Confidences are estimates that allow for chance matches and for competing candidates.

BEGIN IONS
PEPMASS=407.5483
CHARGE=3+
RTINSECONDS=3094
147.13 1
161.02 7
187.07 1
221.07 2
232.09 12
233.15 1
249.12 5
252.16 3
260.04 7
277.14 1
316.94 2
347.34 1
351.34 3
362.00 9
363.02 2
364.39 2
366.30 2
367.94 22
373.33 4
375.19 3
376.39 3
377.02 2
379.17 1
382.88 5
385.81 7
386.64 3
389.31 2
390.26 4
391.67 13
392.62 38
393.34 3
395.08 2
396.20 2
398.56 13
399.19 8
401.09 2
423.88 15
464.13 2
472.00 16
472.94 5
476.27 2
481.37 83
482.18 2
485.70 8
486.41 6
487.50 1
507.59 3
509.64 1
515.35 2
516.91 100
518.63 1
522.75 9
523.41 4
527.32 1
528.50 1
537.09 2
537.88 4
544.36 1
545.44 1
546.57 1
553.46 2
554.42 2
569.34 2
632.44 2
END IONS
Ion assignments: 373.33 (y6++) | 423.88 (y7++) | 481.37 (y8++) | 516.91 (y9++) | 260.04 (b2) | 375.19 (b3) | 537.88 (b9++) | 161.02 (a1) | 232.09 (a2)
ID: [Carbamidomethyl]-MADTLERVTK, fair, 70%
Neutral mass: 1219.623 Da

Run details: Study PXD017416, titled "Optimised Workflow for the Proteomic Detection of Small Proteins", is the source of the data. The biological source of the sample is Bacillus subtilis subsp. subtilis str. 168. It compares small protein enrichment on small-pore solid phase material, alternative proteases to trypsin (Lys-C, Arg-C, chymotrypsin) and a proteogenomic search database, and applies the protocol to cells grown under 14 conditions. Conditions of this sample: strain: 168 trp+; material: cells; extract: Lys-C digest; method: LTQ Orbitrap Elite, CID. Proteins were cut into peptides with trypsin. Fragmentation | CID. Expect fragment mass errors of up to 0.5 m/z.